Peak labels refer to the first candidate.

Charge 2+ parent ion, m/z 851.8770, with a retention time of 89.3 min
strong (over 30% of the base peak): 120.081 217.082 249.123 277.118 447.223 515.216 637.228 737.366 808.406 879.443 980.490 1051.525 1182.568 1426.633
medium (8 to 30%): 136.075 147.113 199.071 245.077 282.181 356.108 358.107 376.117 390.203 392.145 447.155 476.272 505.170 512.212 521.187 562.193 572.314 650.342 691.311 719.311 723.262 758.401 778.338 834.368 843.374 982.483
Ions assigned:
  147.113 y1
  476.272 y4
  650.342 y6
  737.366 y7
  808.406 y8
  879.443 y9
  980.490 y10
  1051.525 y11
  1182.568 y12
  1426.633 y14
  778.338 y15++
  277.118 b2
  392.145 b3
  521.187 b4
  723.262 b6
  249.123 a2
  217.082 internal EN(deam)-CO
  245.077 internal EN(deam)
  358.107 internal N(deam)EM-H2O
  376.117 internal N(deam)EM
  447.155 internal N(deam)EMA
  120.081 immonium F
Plausible peptides:
  FEN(deam)EMATAASSSSLEK 99%
Chemical formula: C70H111N17O30S | Theoretical neutral mass: 1701.7403 Da | Mass error: -0.5 ppm | Bond coverage: 12 of 15 | Neutral mass: 1701.739 Da | Order taken from the database: S13-E15

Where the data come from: Sample origin: Homo sapiens. Conditions of this sample: material: FFPE prostate tissue; extract: whole cell protein extract; method: super-SILAC spike-in, SAX fractionation, Q Exactive. Acquired with HCD fragmentation.